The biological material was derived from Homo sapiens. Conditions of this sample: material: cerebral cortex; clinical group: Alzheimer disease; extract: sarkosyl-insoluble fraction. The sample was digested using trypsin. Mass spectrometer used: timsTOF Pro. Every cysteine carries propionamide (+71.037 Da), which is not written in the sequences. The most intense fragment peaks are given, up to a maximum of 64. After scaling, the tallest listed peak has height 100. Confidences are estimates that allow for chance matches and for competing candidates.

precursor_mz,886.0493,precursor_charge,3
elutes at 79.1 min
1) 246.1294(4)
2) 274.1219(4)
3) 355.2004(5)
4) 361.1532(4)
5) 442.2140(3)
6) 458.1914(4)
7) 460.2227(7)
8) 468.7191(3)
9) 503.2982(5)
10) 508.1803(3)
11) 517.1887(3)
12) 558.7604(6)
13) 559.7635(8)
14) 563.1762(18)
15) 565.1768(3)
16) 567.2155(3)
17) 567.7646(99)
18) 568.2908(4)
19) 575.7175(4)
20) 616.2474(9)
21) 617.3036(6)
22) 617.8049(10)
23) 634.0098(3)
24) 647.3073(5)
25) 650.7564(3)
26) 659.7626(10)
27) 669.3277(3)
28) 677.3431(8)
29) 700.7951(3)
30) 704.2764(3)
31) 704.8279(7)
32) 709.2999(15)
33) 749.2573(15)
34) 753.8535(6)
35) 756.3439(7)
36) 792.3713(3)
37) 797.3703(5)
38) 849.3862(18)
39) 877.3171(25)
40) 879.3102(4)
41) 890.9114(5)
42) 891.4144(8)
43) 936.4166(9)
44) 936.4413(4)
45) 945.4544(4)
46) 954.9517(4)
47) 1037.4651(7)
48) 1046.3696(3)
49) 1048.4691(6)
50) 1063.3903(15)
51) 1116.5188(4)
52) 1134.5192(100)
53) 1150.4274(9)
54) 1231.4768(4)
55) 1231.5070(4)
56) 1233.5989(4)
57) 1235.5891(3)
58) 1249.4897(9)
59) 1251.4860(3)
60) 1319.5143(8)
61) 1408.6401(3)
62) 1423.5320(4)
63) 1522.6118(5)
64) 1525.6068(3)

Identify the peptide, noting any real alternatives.
SDCGEWQWSVCVPTSGDCGLGTR (confidence 99%)

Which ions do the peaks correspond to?
246.1294 VC-CO internal, 274.1219 VC internal, 361.1532 SVC internal, 458.1914 PTSGD internal, 460.2227 SVCV internal, 468.7191 y9++, 503.2982 y5+, 558.7604 y11-H2O++, 563.1762 b5+, 567.7646 y11++, 617.3036 y12++, 677.3431 y6+, 749.2573 b6+, 753.8535 y14++, 792.3713 y7+, 797.3703 y15++, 849.3862 y8+, 877.3171 b7+, 936.4166 y9+, 1037.4651 y10+, 1046.3696 b8-NH3+, 1063.3903 b8+, 1116.5188 y11-H2O+, 1134.5192 y11+, 1150.4274 b9+, 1231.4768 b10-H2O+, 1233.5989 y12+, 1249.4897 b10+, 1423.5320 b11+, 1522.6118 b12+

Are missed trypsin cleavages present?
Missed sites: 0.

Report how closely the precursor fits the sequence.
Theory gives m/z 886.0457; the error is then +4.1 ppm.

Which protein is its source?
Pleiotrophin (PTN, P21246), residues 45 to 67.